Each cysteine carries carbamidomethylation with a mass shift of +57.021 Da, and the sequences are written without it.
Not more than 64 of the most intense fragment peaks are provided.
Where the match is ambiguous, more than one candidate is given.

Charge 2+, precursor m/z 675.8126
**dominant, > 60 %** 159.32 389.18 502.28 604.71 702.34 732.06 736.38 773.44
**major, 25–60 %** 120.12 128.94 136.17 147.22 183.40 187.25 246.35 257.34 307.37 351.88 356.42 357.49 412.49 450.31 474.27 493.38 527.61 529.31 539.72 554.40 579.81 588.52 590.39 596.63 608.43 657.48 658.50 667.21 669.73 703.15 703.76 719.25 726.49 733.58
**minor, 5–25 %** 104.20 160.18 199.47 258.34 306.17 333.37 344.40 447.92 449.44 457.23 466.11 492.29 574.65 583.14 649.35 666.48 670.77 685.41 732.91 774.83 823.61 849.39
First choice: [Acetyl]-TMNLLQDWCK
Est. probability: 0.99
Modifications: acetylation on the N-terminus
Elemental formula: C58H91N15O18S2
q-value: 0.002
Protein: PNMA family member 8B (Pnma8b, G3X9N3)
Measured neutral mass: 1349.611 Da
Order not fixed by the main ion series: T1-N3, W8-C9
Marked peaks: 147.22 y1, 493.38 y3, 608.43 y4, 736.38 y5, 849.39 y6, 389.18 b3, 502.28 b4, 667.21 precursor-18^2, 104.20 imm(M), 159.32 imm(W)

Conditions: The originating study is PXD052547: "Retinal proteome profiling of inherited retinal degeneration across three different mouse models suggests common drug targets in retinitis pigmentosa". Organism: Mus musculus. Sample details: material: retina; genotype: RhoP23H/WT heterozygous; health: retinitis pigmentosa model (autosomal dominant). Protein cleavage by trypsin. Spectra from Orbitrap Fusion Lumos, fragmentation method HCD. Fragment masses are of low resolution, good to about 0.5 m/z.